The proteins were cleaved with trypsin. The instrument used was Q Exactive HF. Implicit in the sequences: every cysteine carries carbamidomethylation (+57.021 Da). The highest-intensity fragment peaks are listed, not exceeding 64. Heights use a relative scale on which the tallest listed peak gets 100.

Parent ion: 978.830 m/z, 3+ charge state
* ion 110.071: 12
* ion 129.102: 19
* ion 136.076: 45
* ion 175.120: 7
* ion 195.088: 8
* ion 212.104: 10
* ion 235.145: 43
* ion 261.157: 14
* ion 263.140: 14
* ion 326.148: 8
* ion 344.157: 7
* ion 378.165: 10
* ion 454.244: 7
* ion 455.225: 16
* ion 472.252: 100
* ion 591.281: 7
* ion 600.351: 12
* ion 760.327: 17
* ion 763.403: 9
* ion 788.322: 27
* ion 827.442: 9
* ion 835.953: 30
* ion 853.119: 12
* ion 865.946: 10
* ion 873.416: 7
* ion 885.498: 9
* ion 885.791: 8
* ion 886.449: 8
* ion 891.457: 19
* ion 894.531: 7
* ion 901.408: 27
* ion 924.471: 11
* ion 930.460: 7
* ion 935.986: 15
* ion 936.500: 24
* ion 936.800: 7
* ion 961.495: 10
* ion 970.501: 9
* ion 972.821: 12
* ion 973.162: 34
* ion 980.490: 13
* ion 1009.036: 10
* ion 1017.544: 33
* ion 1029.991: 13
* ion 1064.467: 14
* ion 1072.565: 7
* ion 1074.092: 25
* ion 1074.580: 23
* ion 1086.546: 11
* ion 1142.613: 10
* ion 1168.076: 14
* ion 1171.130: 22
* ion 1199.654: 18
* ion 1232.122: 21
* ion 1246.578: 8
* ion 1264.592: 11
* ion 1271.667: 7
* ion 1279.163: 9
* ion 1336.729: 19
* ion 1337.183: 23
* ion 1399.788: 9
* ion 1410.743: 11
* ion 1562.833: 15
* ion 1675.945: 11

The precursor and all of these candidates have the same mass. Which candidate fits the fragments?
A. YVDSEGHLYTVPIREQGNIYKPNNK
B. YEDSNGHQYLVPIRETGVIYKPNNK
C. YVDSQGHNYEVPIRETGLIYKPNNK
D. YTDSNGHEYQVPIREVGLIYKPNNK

Candidate A. Matched ions (b and y): 21 for A, 8 for B, 13 for C and 8 for D.

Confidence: very strong
Annotation: y4 = 472.252 | imm(Y) = 136.076 | a2 = 235.145 | parent-17(3+) = 973.162 | y17(2+) = 1017.544 | y14(2+) = 835.953 | b8 = 901.408 | b7 = 788.322 | y18(2+) = 1074.092 | y20(2+) = 1171.130 | b21(2+) = 1232.122 | y1-18 = 129.102 | y23(3+) = 891.457 | a7 = 760.327 | y4-17 = 455.225 | b20(2+) = 1168.076 | b9 = 1064.467 | b2 = 263.140 | y2 = 261.157 | b18(2+) = 1029.991 | parent-18(3+) = 972.821 | imm(H) = 110.071 | y5 = 600.351 | b11 = 1264.592 | y24(3+) = 924.471 | b19(2+) = 1086.546 | y17-17(2+) = 1009.036 | y19(2+) = 1142.613 | b3 = 378.165 | internal-PN = 212.104 | y6 = 763.403 | y15(2+) = 885.498 | y22(2+) = 1279.163 | y14-17(2+) = 827.442 | internal-PNN = 326.148 | internal-GH = 195.088 | b11-18 = 1246.578 | a8 = 873.416 | y4-18 = 454.244